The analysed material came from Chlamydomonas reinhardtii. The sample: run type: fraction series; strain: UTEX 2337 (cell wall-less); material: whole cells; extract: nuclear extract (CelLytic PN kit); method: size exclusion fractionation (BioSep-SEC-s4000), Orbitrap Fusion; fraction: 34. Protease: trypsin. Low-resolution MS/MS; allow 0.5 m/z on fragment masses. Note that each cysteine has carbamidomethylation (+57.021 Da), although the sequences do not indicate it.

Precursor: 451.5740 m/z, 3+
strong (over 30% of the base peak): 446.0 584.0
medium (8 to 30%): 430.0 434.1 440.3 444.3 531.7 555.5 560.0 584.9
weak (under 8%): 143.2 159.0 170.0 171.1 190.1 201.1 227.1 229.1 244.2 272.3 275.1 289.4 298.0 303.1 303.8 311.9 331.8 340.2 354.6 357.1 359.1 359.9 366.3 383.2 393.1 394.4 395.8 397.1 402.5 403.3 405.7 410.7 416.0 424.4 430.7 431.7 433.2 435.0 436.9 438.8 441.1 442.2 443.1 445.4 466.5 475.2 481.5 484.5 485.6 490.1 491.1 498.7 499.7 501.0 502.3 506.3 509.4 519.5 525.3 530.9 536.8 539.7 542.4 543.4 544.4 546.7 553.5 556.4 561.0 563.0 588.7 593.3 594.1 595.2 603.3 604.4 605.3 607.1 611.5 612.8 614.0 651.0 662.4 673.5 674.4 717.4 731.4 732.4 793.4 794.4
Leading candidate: WGLQHGMVSLPK, 99%
Modified residues: none
Molecular formula: C62H97N17O15S
Theoretical neutral mass: 1351.7071 Da
Source protein: NADP-dependent oxidoreductase domain-containing protein (CHLRE_16g692800v5, A8JBH9)
Position in protein: 218-229
Protein's organism: Chlamydomonas reinhardtii
Neutral mass: 1351.700 Da
Fragment matches: 444.3 (y4) | 445.4 (y4 isotope) | 446.0 (p-H2O+++) | 543.4 (y5) | 555.5 (y10++ or b10++) | 584.0 (y11++) | 731.4 (y7) | 732.4 (y7 isotope)